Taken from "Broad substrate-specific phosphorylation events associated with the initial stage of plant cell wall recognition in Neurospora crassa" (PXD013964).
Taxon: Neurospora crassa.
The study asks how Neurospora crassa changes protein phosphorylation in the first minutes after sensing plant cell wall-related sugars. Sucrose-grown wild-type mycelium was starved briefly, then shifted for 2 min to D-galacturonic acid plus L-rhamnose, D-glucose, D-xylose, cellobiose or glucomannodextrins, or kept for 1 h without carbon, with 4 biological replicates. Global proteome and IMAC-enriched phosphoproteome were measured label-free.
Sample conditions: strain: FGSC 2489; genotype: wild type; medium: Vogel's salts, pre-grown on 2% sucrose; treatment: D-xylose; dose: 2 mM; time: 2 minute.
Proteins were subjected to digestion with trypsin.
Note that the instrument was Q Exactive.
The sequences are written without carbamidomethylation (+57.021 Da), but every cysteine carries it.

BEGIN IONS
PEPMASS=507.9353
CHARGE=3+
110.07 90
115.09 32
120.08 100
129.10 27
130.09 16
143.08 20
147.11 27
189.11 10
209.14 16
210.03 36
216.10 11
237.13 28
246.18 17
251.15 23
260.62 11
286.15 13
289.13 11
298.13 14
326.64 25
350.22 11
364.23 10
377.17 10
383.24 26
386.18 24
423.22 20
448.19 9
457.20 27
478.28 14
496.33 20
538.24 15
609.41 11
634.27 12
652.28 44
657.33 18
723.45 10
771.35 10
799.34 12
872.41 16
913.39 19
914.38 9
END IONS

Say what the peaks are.
ion	m/z
Imm-F	120.08
Imm-H	110.07
b6	652.28
internal-HV	237.13
y1	147.11
b8++	457.20
y1-H2O	129.10
y3	383.24
b6++	326.64
internal-IH	251.15
y4	496.33
b8	913.39
y2	246.18
y1-NH3	130.09
internal-HV-CO	209.14
b4	538.24
b5++	298.13
internal-NIIH	478.28
b2	286.15
b7	799.34
b6-H2O	634.27
b4-H2O++	260.62
b5-H2O++	289.13
internal-IHV	350.22
y5	609.41
internal-IIH	364.23
y6	723.45
a7	771.35
b8-H2O++	448.19

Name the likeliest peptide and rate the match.
* ERHDGGFNIIHVK | confident

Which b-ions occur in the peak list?
b2, b4, b5, b6, b7 and b8.